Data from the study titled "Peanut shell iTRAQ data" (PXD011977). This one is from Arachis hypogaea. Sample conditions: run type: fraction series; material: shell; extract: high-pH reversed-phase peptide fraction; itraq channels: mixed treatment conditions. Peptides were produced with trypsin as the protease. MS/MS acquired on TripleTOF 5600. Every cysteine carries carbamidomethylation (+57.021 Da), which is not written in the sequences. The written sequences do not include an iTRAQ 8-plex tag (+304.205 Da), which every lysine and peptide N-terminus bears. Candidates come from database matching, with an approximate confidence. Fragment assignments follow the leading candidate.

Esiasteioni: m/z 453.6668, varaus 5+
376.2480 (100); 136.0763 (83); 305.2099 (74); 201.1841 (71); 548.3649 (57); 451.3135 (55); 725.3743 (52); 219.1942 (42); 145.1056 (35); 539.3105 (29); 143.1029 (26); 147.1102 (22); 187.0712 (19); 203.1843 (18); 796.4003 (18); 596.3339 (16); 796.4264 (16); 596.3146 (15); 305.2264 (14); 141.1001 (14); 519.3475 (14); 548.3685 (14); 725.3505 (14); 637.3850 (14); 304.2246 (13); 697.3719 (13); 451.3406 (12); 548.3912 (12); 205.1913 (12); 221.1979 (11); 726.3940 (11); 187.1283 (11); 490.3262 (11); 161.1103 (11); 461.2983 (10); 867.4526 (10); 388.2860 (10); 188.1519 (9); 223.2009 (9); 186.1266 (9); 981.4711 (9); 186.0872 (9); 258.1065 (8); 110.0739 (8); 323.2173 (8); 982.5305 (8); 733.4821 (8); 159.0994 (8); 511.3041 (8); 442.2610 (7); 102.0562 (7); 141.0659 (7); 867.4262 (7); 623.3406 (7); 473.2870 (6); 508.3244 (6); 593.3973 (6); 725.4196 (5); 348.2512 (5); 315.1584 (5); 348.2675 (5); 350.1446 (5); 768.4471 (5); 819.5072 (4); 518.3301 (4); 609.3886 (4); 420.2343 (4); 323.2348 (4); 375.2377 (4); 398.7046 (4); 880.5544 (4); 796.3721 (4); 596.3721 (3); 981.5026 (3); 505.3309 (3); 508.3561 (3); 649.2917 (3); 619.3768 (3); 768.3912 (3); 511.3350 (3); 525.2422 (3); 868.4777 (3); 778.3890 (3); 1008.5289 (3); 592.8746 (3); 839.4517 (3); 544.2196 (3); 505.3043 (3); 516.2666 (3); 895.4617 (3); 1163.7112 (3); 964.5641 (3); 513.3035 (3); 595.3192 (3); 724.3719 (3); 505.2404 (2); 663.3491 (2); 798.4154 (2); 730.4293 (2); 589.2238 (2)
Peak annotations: Y immonium = 136.0763 | internal GEA = 258.1065 | whole tag = 305.2099 | a1 = 348.2512 | b1 = 376.2480 | y1 = 451.3135 | y4 2+ = 519.3475 | b2 = 539.3105 | y2 = 548.3685 | y5 2+ = 592.8746 | b3 = 596.3339 | b4 = 725.3743 | b5-H2O = 778.3890 | b5 = 796.4264 | a6 = 839.4517 | b6 = 867.4526 | b7 = 981.5026
Rank 1: AYGEAANVFGKPK
Conf.: confident, 99%
Other possibilities: none found
Mods: only the fixed ones
Cleavages seen: 11 of 12
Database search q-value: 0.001
Protein match: 23 kDa subunit of oxygen evolving system of photosystem II (Ahy_A07g031437, A0A445C3V2)
Location: 74-86
Residues whose order the peaks leave open: G10-K11